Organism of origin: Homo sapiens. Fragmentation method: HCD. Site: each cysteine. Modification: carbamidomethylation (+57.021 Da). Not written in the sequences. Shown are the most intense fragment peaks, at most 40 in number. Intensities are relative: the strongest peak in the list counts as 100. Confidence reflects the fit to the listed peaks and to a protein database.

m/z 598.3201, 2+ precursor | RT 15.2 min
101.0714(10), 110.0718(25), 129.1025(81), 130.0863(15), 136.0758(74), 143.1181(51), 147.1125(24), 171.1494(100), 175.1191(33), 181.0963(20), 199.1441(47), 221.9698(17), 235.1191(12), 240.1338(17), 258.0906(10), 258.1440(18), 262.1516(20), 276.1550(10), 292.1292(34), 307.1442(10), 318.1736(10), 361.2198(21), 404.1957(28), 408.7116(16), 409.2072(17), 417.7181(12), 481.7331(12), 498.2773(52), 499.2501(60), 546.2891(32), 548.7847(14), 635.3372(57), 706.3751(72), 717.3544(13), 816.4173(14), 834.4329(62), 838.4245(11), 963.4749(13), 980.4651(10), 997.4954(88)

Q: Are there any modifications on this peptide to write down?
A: No modification to report.

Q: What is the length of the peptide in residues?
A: Length: 10 residues.

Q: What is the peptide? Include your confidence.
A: VVYQAHHVSR
Probability correct: 0.99
Alternatives: n/a

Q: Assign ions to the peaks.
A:
* 101.0714 = imm Q
* 110.0718 = imm H
* 136.0758 = imm Y
* 171.1494 = a2
* 175.1191 = y1
* 199.1441 = b2
* 262.1516 = y2
* 292.1292 = YQ internal
* 318.1736 = y5^2+
* 361.2198 = y3
* 408.7116 = y7-H2O^2+
* 409.2072 = b7-H2O^2+
* 417.7181 = y7^2+
* 498.2773 = y4
* 499.2501 = y8^2+
* 548.7847 = y9^2+
* 635.3372 = y5
* 706.3751 = y6
* 816.4173 = y7-H2O
* 834.4329 = y7
* 980.4651 = y8-NH3
* 997.4954 = y8